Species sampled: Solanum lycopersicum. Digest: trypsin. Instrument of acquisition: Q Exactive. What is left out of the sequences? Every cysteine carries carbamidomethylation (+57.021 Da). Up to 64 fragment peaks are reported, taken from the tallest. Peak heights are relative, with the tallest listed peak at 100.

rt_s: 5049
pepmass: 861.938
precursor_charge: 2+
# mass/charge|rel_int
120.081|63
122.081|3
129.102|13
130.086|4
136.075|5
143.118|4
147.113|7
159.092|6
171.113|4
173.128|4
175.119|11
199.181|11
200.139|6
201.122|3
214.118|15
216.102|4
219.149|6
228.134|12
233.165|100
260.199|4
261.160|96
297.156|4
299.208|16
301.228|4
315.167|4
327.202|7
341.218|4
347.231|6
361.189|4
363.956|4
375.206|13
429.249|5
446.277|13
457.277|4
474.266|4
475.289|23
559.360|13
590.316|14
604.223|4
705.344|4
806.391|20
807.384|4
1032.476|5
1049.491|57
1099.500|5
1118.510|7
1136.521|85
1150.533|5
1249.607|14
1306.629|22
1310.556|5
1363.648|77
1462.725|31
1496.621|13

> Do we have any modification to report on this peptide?
No, nothing to report.

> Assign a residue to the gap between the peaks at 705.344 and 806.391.
The residue mass of threonine (T) is 101.048, which matches the gap of 101.047.

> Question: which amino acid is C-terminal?
That is lysine (K).

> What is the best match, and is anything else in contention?
LFVGGLSWGTDDQSLK (confidence 99%)

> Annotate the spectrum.
233.17 is a2, 261.16 is b2, 1136.52 is y10, 1363.65 is y13, 120.08 is F immonium, 1049.49 is y9, 1462.73 is y14, 475.29 is y4, 1306.63 is y12, 806.39 is y7, 214.12 is int(VGG), 1249.61 is y11, 590.32 is y5, 129.10 is y1-H2O, 446.28 is a5, 228.13 is int(GGL), 327.20 is int(VGGL), 1118.51 is y10-H2O, 147.11 is y1, 347.23 is y3, 159.09 is W immonium, 1032.48 is y9-NH3, 705.34 is y6, 130.09 is y1-NH3, 474.27 is b5, 260.20 is y2, 315.17 is int(GGLS), 171.11 is int(GL), 457.28 is y4-H2O, 173.13 is int(LS-CO), 143.12 is int(GL-CO), 361.19 is int(FVGG), 201.12 is int(LS)

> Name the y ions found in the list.
y1, y2, y3, y4, y5, y6, y7, y9, y10, y11, y12, y13 and y14.

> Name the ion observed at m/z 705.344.
The ion y6 gives the peak at m/z 705.344; it corresponds to the last 6 residues (DDQSLK), charge 1+.